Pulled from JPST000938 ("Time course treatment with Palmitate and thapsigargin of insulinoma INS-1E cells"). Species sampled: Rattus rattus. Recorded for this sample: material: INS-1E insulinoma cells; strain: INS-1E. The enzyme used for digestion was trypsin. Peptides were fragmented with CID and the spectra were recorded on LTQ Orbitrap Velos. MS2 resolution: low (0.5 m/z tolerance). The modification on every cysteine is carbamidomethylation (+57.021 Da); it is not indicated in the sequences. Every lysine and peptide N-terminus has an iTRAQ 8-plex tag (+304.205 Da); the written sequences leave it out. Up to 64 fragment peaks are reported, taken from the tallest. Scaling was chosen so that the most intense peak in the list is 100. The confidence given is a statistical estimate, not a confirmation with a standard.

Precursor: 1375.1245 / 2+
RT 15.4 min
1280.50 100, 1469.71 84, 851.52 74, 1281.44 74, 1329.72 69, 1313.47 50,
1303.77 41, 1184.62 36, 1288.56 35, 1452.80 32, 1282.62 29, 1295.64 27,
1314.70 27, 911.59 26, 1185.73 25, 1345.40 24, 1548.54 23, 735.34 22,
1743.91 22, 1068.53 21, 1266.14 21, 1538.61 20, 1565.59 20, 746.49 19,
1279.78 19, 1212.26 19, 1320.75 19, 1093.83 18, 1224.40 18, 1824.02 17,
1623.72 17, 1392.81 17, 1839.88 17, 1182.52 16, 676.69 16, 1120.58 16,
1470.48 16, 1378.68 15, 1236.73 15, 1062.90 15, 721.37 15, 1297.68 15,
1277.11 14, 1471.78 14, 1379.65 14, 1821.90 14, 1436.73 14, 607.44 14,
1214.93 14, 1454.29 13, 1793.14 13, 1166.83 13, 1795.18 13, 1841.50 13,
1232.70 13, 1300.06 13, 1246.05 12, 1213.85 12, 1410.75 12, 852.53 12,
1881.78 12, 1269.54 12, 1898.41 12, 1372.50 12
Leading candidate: QCEEGCPDRESGEGCSKR (0.99)
Precursor mass error: -4.8 ppm
Intensity explained: 43%
Bonds covered: 8 of 17
Protein match: 17S U2 SnRNP complex component HTATSF1 (Htatsf1, A6KSQ2)
Fragment assignments: 607.44 is y2; 911.59 is y5; 1184.62 is y8; 1313.47 is y9; 1469.71 is y10; 735.34 is y10²⁺; 851.52 is b4; 1068.53 is b6; 1280.50 is b8; 1436.73 is b9; 1565.59 is b10; 1288.56 is b17²⁺; 1295.64 is y9-H2O; 1881.78 is y14-NH3; 852.53 is b4 13C; 1185.73 is y8 13C; 1281.44 is b8 13C